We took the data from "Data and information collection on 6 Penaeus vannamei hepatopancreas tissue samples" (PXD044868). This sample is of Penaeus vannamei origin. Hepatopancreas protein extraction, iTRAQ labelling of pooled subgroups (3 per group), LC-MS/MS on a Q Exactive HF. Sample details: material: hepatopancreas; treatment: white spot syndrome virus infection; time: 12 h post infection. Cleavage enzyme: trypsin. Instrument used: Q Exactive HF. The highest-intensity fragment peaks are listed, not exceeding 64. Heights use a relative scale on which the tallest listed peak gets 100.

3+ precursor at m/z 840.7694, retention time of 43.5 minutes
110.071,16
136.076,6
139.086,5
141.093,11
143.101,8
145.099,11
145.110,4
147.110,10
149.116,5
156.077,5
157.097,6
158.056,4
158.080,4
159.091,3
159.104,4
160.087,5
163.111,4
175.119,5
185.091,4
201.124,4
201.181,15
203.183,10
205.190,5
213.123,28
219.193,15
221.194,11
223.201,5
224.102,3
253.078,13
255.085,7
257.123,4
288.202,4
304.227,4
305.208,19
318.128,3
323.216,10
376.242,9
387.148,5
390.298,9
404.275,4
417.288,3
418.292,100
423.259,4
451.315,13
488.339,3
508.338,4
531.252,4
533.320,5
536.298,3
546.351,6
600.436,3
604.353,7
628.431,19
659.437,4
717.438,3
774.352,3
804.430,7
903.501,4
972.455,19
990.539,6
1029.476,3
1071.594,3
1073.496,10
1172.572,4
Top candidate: (+304.21)-LPSSDVSVGTTVTPTGWGRPSD
Match confidence: 0.90
PTMs: an iTRAQ 8-plex tag on the N-terminus; Theoretical neutral mass: 2519.2811 Da; Mass error: +2.1 ppm; Share of listed intensity explained: 34%; Bonds covered: 10 of 21; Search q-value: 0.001; Precursor neutral mass: 2519.286 Da
Peaks accounted for:
Imm-W	159.091
y5-H2O 2+	257.123
y3	318.128
internal PSSD	387.148
a1	390.298
b1	418.292
y5	531.252
y7	774.352
b5	804.430
b6	903.501
y9	972.455
b7	990.539
b8-H2O	1071.594
y10	1073.496
y11	1172.572